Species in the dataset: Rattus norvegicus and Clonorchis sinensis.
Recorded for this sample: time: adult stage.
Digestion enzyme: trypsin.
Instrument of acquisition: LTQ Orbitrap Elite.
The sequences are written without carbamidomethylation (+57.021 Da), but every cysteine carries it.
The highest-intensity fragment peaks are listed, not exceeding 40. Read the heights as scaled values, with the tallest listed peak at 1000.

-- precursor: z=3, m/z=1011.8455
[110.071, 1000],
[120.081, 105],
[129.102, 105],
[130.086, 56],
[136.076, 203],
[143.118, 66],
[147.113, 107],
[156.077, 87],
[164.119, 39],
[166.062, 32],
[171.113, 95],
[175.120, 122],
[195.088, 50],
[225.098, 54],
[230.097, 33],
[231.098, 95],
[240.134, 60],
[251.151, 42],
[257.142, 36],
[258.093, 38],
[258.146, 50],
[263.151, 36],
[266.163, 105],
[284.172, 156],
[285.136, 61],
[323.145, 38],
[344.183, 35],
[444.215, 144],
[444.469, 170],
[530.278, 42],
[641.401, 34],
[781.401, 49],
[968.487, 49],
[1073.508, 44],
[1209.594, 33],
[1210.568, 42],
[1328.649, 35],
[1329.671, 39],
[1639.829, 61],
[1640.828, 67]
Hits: {"VAYSHGQTQTHLAPGNIDDRVEAAAFHK": 0.60}
Peak labels: 147.113 (y1) | 284.172 (y2) | 1639.829 (y15) | 171.113 (b2) | 1073.508 (b10) | 1210.568 (b11) | 129.102 (y1-H2O) | 130.086 (y1-NH3) | 266.163 (y2-H2O) | 143.118 (a2) | 195.088 (int HG) | 225.098 (int SH) | 251.151 (int HL) | 257.142 (int FH-CO) | 285.136 (int FH) | 110.071 (imm H) | 120.081 (imm F) | 136.076 (imm Y) | 1640.828 (y15 13C)